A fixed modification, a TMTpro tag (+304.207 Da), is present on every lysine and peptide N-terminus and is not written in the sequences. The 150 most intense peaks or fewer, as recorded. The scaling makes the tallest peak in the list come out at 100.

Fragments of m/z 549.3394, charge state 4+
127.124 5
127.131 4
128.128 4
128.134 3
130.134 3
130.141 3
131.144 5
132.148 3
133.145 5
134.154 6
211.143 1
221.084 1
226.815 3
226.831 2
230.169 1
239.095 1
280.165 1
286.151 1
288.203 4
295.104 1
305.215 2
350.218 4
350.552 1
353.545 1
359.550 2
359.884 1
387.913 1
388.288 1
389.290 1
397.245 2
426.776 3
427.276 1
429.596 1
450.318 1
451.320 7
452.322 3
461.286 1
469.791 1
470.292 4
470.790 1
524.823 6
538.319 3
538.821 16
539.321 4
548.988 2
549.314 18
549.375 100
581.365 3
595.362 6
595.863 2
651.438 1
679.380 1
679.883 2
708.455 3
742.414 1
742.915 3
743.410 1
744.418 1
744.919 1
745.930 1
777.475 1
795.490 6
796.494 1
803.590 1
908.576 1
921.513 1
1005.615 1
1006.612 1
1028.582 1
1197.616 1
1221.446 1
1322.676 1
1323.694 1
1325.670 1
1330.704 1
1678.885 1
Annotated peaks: tag reporter 127.124, tag reporter 127.131, tag reporter 128.128, tag reporter 128.134, tag reporter 130.134, tag reporter 130.141, tag reporter 131.144, tag reporter 132.148, tag reporter 133.145, tag reporter 134.154, internal LP 211.143, whole tag 305.215, b4^3 359.550, b4^3 M+1 359.884, b5^3 397.245, b2^2 426.776, b2^2 M+1 427.276, b6^3 429.596, y1 451.320, y1 M+1 452.322, b3-H2O^2 461.286, b3^2 470.292, b3^2 M+1 470.790, b4^2 538.821, b4^2 M+1 539.321, b5^2 595.362, b5^2 M+1 595.863, y3 651.438, y4 708.455, y5-H2O 777.475, y5 795.490, y5 M+1 796.494, y6 908.576, y7 1005.615, y7 M+1 1006.612
Proposed sequence: KDSHLPISGSIK - 99%
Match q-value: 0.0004
Observed mass: 2193.328 Da
Residues whose order the peaks leave open: K1-D2, S10-I11

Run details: enzyme=trypsin. Instrument used: Orbitrap Fusion Lumos.